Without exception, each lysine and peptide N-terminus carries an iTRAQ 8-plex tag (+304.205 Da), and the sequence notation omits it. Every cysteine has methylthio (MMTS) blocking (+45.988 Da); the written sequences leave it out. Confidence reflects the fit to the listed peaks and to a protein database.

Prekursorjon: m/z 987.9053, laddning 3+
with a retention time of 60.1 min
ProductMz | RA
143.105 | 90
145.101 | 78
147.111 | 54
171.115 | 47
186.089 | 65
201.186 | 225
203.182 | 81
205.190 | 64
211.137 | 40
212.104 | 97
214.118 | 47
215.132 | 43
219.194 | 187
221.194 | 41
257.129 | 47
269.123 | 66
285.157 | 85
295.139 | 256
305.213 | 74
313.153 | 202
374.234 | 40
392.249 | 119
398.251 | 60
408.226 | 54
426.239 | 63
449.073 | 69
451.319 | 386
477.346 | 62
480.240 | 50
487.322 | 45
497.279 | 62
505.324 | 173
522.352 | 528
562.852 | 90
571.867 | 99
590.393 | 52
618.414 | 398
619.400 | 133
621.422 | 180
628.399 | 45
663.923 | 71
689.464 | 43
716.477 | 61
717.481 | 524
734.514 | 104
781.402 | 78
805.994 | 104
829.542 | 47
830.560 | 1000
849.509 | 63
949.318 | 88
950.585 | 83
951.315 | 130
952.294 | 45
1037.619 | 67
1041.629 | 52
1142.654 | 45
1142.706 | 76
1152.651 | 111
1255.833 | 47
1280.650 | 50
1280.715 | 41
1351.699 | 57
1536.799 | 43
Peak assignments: y_1 +K 451.32, y_2 +A 522.35, y_3 +V 621.42, y_4 +L 734.51, y_6 +TD 950.59, y_7 +S 1037.62, y_8 +D 1152.65, y_9 +Q 1280.72, y_12 +NAA 1536.80, b_1 +S 392.25, b_2 +L 505.32, b_3 +L 618.41, b_4 +V 717.48, b_5 +I 830.56, b_8 +PNT 1142.71, b_2-H2O 487.32, AV internal 171.12, NA internal 186.09, PN internal 212.10, VN internal 214.12, AVN internal 285.16, PNT-H2O internal 295.14, PNT internal 313.15, whole tag 305.21
Call: SLLVIPNTLAVNAAQDSTDLVAK
Estimated probability: 99%
Chemical formula: C117[13C]14H225N33[15N]2O41
Calculated monoisotopic mass: 2960.7008 Da
Mass error: -2.3 ppm
Bond coverage: 15 of 22
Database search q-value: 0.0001
Source protein: T-complex protein 1 subunit alpha (TCP1, P17987)
Position in protein: 444-466
Organism: Homo sapiens
Observed mass: 2960.694 Da

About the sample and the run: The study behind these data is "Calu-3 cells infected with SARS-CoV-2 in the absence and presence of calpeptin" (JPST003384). Material from Homo sapiens was analysed. Conditions of this sample: strain: Calu-3; material: cells. The digesting enzyme was trypsin. The measurements were made on TripleTOF 5600.